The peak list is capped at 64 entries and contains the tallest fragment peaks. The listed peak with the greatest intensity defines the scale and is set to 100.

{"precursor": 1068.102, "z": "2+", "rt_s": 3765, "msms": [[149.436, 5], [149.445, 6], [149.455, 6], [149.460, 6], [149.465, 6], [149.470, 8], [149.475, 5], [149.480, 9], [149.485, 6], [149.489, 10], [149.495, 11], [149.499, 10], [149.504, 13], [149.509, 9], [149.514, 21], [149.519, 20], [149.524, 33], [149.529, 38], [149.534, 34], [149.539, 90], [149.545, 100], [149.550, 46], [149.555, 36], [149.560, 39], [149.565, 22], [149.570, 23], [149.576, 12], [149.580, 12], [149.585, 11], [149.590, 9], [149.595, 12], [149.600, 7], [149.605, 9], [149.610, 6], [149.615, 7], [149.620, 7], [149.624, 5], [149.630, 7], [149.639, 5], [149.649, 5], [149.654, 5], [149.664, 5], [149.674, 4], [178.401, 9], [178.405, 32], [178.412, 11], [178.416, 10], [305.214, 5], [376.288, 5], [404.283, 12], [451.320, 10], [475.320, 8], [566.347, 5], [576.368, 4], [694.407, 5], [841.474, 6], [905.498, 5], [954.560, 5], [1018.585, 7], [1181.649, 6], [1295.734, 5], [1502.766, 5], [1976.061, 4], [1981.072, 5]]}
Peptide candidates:
- (+304.21)-VATTNNLYIFQDK(+304.21), very likely
Mods: a TMTpro tag on the N-terminus and a TMTpro tag on K13
Molecular formula: C85[13C]14H157N19[15N]4O28
Cleavages seen: 10 of 12
From protein: Serine/threonine-protein phosphatase 2A 55 kDa regulatory subunit B alpha isoform (PPP2R2A, P63151)
Protein positions: 433-445
Organism: Homo sapiens
Order not shown by the fragments: T4-N6
Interpreted peaks: b1 404.283; y1 451.320; b2 475.320; b7 1018.585; y4 841.474; b8 1181.649; y3 694.407; a1 376.288; y2 566.347; tag ion 305.214; b6 905.498; y5 954.560; b3 576.368

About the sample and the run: Material from Homo sapiens was analysed. Recorded for this sample: strain: HCT116; material: cell lysate; extract: soluble fraction after 48-58 °C heat gradient; multiplexed treatments: water control, O-acetyl-ADP-ribose, ADP-ribose, nicotinamide, NAD, AMP (1 mM each). Cleaved with trypsin. Note that the data were acquired on Orbitrap Fusion Lumos with HCD fragmentation.